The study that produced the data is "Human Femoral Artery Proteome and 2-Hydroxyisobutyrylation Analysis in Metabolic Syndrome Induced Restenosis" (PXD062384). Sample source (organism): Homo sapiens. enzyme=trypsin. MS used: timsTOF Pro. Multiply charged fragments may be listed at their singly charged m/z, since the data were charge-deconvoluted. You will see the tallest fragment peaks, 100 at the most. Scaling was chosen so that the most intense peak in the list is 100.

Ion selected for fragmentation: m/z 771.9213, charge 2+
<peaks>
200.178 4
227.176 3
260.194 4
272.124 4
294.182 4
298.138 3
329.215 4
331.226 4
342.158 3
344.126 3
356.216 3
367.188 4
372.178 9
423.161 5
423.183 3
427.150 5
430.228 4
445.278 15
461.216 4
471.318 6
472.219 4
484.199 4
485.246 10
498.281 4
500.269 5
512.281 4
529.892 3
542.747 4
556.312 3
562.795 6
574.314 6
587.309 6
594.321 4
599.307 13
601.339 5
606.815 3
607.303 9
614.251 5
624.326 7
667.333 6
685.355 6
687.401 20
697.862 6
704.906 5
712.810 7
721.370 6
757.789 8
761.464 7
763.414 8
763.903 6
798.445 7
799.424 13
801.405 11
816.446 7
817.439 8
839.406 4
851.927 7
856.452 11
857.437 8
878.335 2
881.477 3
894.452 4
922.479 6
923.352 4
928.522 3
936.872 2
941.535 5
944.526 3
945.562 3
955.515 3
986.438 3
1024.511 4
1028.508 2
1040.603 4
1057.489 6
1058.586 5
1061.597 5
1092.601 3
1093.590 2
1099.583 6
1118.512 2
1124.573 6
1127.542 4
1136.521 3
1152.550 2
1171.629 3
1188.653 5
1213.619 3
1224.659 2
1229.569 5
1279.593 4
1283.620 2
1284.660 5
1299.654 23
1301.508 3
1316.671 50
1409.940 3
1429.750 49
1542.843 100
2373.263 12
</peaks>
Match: ILEENKELENALK
Estimated probability: 0.99
Could also be: nothing close
Modified residues: none
Molecular formula: C67H115N17O24
Mass error: -1.3 ppm
Matched intensity: 51%
Bonds covered: 11 of 12
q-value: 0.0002
From protein: Prolyl endopeptidase FAP (FAP, Q12884)
Protein positions: 487-499
Taxon: Homo sapiens
Ions assigned:
260.19  y2
445.28  y4
574.31  y5
687.40  y6
816.45  y7
944.53  y8
1058.59  y9
594.32  y10++
1316.67  y11
1429.75  y12
227.18  b2
356.22  b3
599.31  b5
856.45  b7
606.82  b10++
556.31  y5-H2O
798.45  y7-H2O
799.42  y7-NH3
1299.65  y11-NH3
839.41  b7-NH3
763.41  precursor-NH3++
1542.84  precursor
372.18  int(LEE)
500.27  int(KELE)